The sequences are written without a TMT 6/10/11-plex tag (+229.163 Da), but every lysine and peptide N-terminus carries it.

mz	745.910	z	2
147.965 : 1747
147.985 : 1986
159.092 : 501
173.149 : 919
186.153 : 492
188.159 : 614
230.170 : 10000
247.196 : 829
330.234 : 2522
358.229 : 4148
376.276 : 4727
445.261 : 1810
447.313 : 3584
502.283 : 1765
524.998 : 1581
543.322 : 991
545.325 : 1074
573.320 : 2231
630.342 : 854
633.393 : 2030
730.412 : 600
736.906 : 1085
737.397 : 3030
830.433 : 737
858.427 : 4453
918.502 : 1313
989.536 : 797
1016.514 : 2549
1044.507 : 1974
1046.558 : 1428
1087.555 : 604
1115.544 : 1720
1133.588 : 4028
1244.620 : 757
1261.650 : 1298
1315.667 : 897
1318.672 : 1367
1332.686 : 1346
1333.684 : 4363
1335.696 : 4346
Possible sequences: {"QSGAGNNWAK": "99%"}
Formula: C59[13C]8H105N17[15N]2O19; Theoretical neutral mass: 1489.8043 Da; Explained intensity: 72%; Measured neutral mass: 1489.805 Da; Residues the ladder does not order: none
Peak labels: y1 at 376.276; y2 at 447.313; y3 at 633.393; y6 at 918.502; y7 at 989.536; y8 at 1046.558; y9 at 1133.588; b1 at 358.229; b2 at 445.261; b3 at 502.283; b4 at 573.320; b5 at 630.342; b7 at 858.427; b8 at 1044.507; b9 at 1115.544; y4-17 at 730.412; a1 at 330.234; a4 at 545.325; a7 at 830.433; a8 at 1016.514; a9 at 1087.555; precursor-18^2 at 736.906; precursor-17^2 at 737.397; Imm-W at 159.092; intact tag at 230.170

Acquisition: Species sampled: Canis lupus familiaris. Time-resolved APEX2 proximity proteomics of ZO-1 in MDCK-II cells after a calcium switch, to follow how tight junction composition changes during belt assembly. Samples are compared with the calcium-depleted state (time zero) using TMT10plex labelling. Sample details: strain: MDCK-II. Digestion was done with trypsin. Spectrometer: Orbitrap Fusion Lumos.